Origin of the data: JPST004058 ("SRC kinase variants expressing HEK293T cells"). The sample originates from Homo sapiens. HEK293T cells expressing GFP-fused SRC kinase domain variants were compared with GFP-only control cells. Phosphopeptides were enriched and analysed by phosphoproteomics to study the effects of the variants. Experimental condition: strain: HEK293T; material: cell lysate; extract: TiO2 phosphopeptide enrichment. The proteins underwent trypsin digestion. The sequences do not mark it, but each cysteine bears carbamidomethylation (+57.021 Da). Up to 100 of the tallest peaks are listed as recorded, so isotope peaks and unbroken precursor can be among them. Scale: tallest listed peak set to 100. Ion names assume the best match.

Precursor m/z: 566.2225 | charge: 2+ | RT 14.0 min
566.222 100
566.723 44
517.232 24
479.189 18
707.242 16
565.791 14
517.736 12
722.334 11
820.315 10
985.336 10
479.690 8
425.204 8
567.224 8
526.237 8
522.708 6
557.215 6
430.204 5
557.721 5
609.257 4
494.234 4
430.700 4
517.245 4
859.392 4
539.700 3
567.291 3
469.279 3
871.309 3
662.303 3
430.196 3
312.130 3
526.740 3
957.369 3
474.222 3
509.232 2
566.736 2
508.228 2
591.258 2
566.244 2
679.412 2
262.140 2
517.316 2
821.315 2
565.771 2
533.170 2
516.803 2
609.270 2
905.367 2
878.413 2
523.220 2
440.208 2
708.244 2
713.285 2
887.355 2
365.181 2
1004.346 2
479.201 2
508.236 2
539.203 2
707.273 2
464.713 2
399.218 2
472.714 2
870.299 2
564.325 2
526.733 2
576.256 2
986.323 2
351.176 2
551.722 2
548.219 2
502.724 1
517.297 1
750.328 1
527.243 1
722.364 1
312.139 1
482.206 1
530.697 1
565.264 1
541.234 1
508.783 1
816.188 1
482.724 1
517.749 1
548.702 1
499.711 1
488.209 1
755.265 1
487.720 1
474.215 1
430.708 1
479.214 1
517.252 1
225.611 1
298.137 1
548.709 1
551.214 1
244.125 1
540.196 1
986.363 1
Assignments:
262.140,y2
425.204,y3
820.315,y6
957.369,y7
479.189,y7++
522.708,y8++
312.130,b3
707.242,b6
870.299,b7
985.336,b8
244.125,y2-H2O
722.334,y6-H3PO4
859.392,y7-H3PO4
430.204,y7-H3PO4++
494.234,b5-H3PO4
609.257,b6-H3PO4
887.355,b8-H3PO4
517.232,precursor-H3PO4++
557.215,precursor-H2O++
566.222,precursor++
430.708,y7-H3PO4++ 13C
479.690,y7++ 13C
557.721,precursor-H2O++ 13C
566.723,precursor++ 13C
567.224,precursor++ 13C2
708.244,b6 13C
821.315,y6 13C
Peptide matches:
1. SSHS(ph)LDYDK - 99%
Theoretical neutral mass: 1130.4281 Da
Matched intensity: 66%
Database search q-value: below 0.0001
Protein match: Protein TASOR (TASOR, Q9UK61)
Residues: 670-678
Order taken from the database: S4-D6